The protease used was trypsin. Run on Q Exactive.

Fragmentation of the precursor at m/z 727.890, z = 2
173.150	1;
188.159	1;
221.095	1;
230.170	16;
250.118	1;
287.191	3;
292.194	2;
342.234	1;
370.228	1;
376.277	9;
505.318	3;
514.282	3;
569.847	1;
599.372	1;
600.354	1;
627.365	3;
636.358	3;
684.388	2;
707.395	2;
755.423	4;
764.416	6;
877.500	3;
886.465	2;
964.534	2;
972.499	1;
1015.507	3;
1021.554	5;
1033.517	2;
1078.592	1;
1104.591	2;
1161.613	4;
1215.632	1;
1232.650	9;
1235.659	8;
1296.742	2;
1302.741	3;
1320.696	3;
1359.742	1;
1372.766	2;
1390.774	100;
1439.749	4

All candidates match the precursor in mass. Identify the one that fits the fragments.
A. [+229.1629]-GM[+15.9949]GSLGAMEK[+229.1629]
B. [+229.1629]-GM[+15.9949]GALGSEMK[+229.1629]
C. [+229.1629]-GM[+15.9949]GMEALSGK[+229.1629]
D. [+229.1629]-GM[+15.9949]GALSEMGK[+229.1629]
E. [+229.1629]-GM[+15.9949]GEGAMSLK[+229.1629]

Best fit: A
Compare the matched b and y ions: 9 for A, 5 for B, 4 for C, 4 for D and 4 for E.

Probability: 0.99
Interpreted peaks: 376.277 y1, 505.318 y2, 636.358 y3, 707.395 y4, 764.416 y5, 877.500 y6, 964.534 y7, 1021.554 y8, 287.191 b1, 1104.591 y9-CH4SO, 370.228 b2-CH4SO, 514.282 b4-CH4SO, 627.365 b5-CH4SO, 684.388 b6-CH4SO, 755.423 b7-CH4SO, 886.465 b8-CH4SO, 1015.507 b9-CH4SO, 230.170 tag ion